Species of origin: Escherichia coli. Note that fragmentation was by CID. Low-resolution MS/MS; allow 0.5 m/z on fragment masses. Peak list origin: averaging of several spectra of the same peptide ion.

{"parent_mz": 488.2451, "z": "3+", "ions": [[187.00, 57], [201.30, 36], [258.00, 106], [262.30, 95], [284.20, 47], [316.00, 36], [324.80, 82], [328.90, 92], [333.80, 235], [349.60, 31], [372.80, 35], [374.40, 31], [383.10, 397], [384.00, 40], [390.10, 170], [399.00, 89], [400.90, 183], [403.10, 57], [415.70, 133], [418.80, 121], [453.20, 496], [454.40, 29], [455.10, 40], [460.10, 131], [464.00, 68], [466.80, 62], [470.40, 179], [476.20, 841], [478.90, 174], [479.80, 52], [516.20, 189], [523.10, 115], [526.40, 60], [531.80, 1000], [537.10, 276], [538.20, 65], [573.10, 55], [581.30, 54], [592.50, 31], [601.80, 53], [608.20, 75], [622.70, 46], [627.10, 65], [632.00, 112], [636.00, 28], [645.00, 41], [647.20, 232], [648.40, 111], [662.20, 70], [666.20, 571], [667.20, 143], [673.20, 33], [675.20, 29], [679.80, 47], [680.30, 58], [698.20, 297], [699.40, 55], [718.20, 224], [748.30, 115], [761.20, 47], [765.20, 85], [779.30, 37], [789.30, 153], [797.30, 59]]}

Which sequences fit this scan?
ISTVPEAVEM(+15.99)QSR
Reliability: 99%

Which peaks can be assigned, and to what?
{"333.80": "y5++", "349.60": "b7++", "383.10": "y6++", "390.10": "y3+", "399.00": "b8++", "418.80": "y7++", "531.80": "y9++", "537.10": "y4+", "538.20": "y4+ isotope", "581.30": "y10++", "632.00": "y11++", "666.20": "y5+", "667.20": "y5+ isotope", "675.20": "y12++", "698.20": "b7+", "765.20": "y6+", "779.30": "b8-H2O+", "797.30": "b8+"}